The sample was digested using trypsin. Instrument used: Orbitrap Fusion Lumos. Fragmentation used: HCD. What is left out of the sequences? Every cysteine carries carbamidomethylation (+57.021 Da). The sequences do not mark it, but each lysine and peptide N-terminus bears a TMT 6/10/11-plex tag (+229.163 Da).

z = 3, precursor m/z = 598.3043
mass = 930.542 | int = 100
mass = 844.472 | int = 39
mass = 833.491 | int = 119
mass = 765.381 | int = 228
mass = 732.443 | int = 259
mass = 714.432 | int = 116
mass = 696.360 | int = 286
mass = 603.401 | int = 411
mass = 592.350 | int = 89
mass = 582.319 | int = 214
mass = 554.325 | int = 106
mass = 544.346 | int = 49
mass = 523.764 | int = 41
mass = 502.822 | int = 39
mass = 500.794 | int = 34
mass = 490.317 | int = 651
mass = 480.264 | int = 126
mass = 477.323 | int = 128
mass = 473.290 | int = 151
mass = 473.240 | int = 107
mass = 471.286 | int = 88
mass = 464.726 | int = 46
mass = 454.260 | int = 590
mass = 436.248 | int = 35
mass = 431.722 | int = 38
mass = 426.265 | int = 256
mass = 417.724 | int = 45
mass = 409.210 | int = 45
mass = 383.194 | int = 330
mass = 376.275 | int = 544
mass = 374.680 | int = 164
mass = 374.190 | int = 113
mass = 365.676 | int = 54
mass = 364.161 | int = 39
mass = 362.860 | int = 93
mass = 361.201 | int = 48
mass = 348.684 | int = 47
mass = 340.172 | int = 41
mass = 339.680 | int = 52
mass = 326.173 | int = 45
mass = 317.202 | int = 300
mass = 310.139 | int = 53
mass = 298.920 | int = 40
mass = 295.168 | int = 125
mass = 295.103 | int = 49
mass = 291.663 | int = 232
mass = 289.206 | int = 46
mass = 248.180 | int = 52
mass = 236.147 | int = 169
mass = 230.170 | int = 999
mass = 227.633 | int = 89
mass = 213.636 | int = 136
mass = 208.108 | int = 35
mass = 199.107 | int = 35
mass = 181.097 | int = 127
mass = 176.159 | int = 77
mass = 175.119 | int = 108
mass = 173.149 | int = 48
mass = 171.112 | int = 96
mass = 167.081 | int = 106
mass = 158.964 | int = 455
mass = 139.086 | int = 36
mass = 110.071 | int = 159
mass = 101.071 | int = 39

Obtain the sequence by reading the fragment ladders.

The precursor at m/z 598.3043 with charge 3+ has a neutral mass of 1791.891 Da.

y fragments, read from the C-terminus, starting with one water and one proton (19.018):
y1 376.275: +357.257 = K(+229.16)
y2 490.317: +114.042 = N
y3 603.401: +113.084 = L/I
y4 732.443: +129.042 = E
y5 833.491: +101.048 = T
y6 930.542: +97.051 = P
MH+ exceeds the last y ion by 862.36, corresponding to a stretch of undetermined residues

For the b series, read from the N-terminus and start from a proton (1.007):
b1 317.202: +316.195 = S with the terminal +229.16
b2 454.260: +137.058 = H
b3 582.319: +128.059 = Q
b4 696.360: +114.041 = N

Between the cleavages of b 696.360 and y 930.542, by the precursor mass: 167.00 = S(+79.97)

With a calculated mass of 1791.892 Da, SHQNS[Phospho]PTELNK is the matched peptide. Caveat: nothing in these steps tells L from I.

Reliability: 99%
What each peak is: 376.275 y1 | 490.317 y2 | 603.401 y3 | 732.443 y4 | 833.491 y5 | 930.542 y6 | 317.202 b1 | 454.260 b2 | 227.633 b2++ | 582.319 b3 | 291.663 b3++ | 696.360 b4 | 348.684 b4++ | 473.290 y2-NH3 | 714.432 y4-H2O | 436.248 b2-H2O | 339.680 b4-H2O++ | 340.172 b4-NH3++ | 765.381 b5-H3PO4 | 383.194 b5-H3PO4++ | 431.722 b6-H3PO4++ | 289.206 a1 | 426.265 a2 | 554.325 a3 | 171.112 internal PT-CO | 181.097 internal PT-H2O | 199.107 internal PT | 101.071 imm(Q) | 110.071 imm(H) | 230.170 cleaved tag